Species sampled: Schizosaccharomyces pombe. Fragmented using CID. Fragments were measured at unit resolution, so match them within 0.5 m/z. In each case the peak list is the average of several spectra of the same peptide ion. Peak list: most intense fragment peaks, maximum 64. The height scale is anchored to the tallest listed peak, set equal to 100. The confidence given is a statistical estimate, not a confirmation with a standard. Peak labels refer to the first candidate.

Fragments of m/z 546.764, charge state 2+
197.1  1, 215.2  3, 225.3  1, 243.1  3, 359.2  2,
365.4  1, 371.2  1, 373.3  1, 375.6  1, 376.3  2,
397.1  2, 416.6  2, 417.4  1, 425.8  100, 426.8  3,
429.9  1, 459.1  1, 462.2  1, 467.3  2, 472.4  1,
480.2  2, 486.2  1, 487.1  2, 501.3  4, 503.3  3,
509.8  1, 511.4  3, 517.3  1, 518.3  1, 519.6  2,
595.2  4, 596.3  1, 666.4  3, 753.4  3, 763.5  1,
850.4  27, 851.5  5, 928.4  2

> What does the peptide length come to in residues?
Residues: 10.

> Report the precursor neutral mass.
1091.513 Da. Working: subtract the proton mass 1.00728 from the m/z, then multiply by 2.

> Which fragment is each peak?
m/z 215.2: a2
m/z 243.1: b2
m/z 425.8: y8++
m/z 666.4: y6
m/z 753.4: y7
m/z 850.4: y8
m/z 851.5: y8 isotope

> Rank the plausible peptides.
EIPSADDFAK
P(correct): 99%

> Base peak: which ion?
m/z 425.8 represents y8++, namely the last 8 residues (PSADDFAK), charge 2+.

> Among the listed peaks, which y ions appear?
y6, y7 and y8.